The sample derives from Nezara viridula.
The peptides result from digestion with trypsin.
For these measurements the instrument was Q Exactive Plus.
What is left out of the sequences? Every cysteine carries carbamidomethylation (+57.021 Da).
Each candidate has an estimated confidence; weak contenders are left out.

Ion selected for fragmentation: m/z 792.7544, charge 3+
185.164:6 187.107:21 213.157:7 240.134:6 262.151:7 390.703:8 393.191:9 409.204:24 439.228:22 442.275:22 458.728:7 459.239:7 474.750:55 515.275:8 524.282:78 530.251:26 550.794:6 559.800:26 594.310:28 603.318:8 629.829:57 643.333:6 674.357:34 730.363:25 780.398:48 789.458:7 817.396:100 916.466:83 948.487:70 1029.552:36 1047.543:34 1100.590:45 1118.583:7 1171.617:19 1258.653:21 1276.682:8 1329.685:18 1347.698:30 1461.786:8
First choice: [-17.0265]-QAIVDRNPAVASAALVSSLHMSR, confident, 98%
Modifications: cyclisation to pyroglutamate on the N-terminus
Elemental formula: C101H170N32O32S
Calculated mass: 2375.2380 Da
Error: +1.4 ppm
Intensity explained: 95%
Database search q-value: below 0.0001
Protein match: Coatomer subunit gamma (NEZAVI_LOCUS12748, A0A9P0HLX3)
Location: 144-166
Taxon: Nezara viridula
Neutral mass: 2375.241 Da
Annotated peaks: IV-CO internal (185.164), VS internal (187.107), IV internal (213.157), y2 (262.151), b7++ (390.703), y3 (393.191), y7++ (409.204), b8++ (439.228), y8++ (458.728), b9++ (474.750), y9++ (515.275), b10++ (524.282), y4 (530.251), y10++ (550.794), b11++ (559.800), b12-H2O++ (594.310), b12++ (603.318), y12++ (629.829), y5 (643.333), b14++ (674.357), y6 (730.363), b7 (780.398), y7 (817.396), y8 (916.466), b9 (948.487), y9 (1029.552), b10 (1047.543), y10 (1100.590), b11 (1118.583), y11 (1171.617), y12 (1258.653), b13 (1276.682), y13 (1329.685), b14 (1347.698)